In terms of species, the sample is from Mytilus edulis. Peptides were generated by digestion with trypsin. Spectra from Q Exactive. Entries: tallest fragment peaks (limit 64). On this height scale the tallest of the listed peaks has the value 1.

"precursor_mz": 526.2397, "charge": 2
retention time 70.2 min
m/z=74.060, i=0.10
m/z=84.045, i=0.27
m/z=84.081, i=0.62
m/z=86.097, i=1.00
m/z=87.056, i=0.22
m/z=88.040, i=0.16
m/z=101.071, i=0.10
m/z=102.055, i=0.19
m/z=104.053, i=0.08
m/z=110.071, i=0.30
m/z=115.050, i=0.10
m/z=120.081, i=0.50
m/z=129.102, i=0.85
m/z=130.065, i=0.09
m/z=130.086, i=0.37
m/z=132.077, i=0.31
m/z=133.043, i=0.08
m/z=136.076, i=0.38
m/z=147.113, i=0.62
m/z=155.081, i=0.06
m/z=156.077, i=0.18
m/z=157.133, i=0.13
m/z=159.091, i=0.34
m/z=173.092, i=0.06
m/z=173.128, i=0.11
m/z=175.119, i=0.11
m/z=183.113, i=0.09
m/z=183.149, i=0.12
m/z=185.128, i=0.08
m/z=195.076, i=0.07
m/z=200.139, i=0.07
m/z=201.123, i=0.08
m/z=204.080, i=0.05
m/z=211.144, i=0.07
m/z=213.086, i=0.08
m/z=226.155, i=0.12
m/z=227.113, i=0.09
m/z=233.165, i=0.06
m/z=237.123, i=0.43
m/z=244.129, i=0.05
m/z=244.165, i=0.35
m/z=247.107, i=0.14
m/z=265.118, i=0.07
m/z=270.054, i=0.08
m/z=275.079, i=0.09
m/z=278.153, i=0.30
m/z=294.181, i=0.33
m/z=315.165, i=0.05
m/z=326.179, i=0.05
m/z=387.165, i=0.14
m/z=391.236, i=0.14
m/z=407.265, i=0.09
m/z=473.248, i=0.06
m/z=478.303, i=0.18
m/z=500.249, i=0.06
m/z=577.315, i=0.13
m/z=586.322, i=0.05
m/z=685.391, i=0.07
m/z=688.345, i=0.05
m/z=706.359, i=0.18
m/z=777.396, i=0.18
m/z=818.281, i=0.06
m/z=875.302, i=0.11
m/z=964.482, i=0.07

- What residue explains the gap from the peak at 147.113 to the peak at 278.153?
  The two peaks differ by 131.040; this matches methionine (M), residue mass 131.040.

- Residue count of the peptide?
  Length: 8 residues.

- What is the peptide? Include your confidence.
    NC[Carbamidomethyl]AEWLMK (prob. 99%)

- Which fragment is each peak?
  147.113 is y1 | 278.153 is y2 | 391.236 is y3 | 577.315 is y4 | 706.359 is y5 | 777.396 is y6 | 275.079 is b2 | 129.102 is y1-H2O | 130.086 is y1-NH3 | 688.345 is y5-H2O | 87.056 is a1 | 387.165 is internal AEW | 500.249 is internal AEWL | 84.045 is immonium E-H2O | 84.081 is immonium K-NH3 | 86.097 is immonium L/I | 102.055 is immonium E | 104.053 is immonium M | 133.043 is immonium C(cam) | 159.091 is immonium W

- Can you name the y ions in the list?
  y1, y2, y3, y4, y5 and y6.

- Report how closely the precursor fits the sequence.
  Since the calculated m/z is 526.2386, the error works out to +2.1 ppm.